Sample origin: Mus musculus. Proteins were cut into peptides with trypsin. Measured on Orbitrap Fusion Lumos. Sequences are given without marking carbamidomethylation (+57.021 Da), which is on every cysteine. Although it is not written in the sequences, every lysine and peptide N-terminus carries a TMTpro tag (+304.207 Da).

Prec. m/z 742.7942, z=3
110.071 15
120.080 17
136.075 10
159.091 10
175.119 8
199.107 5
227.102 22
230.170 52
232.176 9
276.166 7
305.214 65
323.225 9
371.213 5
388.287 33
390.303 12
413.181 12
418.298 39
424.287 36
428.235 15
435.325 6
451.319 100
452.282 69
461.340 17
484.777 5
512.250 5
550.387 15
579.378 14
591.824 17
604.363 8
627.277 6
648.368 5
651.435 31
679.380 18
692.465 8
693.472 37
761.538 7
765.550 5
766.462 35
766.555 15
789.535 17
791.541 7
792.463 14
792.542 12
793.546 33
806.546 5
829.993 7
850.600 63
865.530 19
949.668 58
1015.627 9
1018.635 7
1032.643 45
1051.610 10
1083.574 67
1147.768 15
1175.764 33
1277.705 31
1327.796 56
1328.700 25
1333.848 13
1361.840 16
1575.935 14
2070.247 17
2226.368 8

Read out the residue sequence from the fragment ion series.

The precursor ion at m/z 742.7942 carries charge 3+, so its neutral mass is 2225.361 Da.

y ladder as read from the C-terminus, with water plus a proton (19.018) as the base:
y1 451.319: +432.301 = K(+304.21)
y2 550.387: +99.068 = V
y3 651.435: +101.048 = T
y4 766.462: +115.027 = D
y5 865.530: +99.068 = V
y6 1051.610: +186.080 = W
y8 1277.705: +226.095 = perhaps E + P (order unknown)
Remainder from the last y ion to MH+: 948.66 = residues not identified by this step

With a proton (1.007) as the starting point, the b ladder from the N-terminus reads:
b1 418.298: +417.291 = L/I with the terminal +304.21
b2 850.600: +432.302 = K(+304.21)
b3 949.668: +99.068 = V
b5 1175.764: +226.096 = perhaps E + P (order unknown)
b6 1361.840: +186.076 = W
b8 1575.935: +214.095 = perhaps D + V (order unknown)
From the last b ion up to MH+ less water: 632.42 = residues not identified by this step

Sequence with mass gaps: LKV(226.096 Da)WVDTVK. L = Leu or Ile.

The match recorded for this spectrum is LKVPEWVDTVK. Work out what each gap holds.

PE accounts for the 226.096 gap (calc. 226.095).
The peptide's calculated mass is 2225.361 Da.

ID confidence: 99%
Assigned peaks:
451.319 → y_1
550.387 → y_2
651.435 → y_3
766.462 → y_4
865.530 → y_5
1051.610 → y_6
1277.705 → y_8
418.298 → b_1
850.600 → b_2
949.668 → b_3
1175.764 → b_5
1361.840 → b_6
1575.935 → b_8
579.378 → b_5-H2O++
829.993 → b_9-H2O++
390.303 → a_1
1147.768 → a_5
1333.848 → a_6
2226.368 → prec
413.181 → int. PEW
512.250 → int. VPEW
627.277 → int. PEWVD
159.091 → immonium W
305.214 → whole tag